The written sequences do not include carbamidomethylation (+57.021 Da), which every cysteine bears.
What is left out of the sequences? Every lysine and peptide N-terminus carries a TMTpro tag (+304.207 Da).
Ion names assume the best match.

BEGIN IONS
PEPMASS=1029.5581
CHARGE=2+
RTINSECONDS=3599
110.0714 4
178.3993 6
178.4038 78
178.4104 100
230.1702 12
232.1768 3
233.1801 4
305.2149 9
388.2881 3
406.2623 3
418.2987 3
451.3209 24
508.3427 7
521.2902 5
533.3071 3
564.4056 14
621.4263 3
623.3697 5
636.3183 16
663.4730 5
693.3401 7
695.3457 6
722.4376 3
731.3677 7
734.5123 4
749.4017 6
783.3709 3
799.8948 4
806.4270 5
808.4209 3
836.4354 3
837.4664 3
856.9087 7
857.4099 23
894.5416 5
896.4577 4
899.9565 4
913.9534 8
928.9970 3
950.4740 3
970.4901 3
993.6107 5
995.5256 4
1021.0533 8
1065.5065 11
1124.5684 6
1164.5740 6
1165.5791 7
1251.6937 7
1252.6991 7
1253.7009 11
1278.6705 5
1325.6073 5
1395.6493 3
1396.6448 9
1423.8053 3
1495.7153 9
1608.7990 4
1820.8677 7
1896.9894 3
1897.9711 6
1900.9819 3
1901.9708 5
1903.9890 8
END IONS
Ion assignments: {"451.3209": "y1", "564.4056": "y2", "663.4730": "y3", "734.5123": "y4", "894.5416": "y5", "993.6107": "y6", "406.2623": "b1", "521.2902": "b2", "636.3183": "b3", "749.4017": "b4", "836.4354": "b5", "950.4740": "b6", "1065.5065": "b7", "1164.5740": "b8", "1395.6493": "b10", "1021.0533": "prec-NH3^2", "305.2149": "whole tag", "1165.5791": "b8+i"}
Candidate peptides:
1. TDDLSNDVCAVLK [99%]
Elemental formula: C75[13C]14H150N18[15N]4O30S | Calculated mass: 2057.0960 Da | Precursor error: +2.7 ppm | Cleavages seen: 12 of 12 | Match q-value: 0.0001 | Measured neutral mass: 2057.102 Da | Order not shown by the fragments: none

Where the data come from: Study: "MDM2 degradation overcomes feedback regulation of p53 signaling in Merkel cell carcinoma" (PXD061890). Species of origin: Homo sapiens. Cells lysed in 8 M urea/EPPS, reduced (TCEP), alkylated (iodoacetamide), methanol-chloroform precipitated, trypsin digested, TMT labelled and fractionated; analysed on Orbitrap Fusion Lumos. Protein cleavage by trypsin. Instrument: Orbitrap Fusion Lumos (fragmentation by HCD).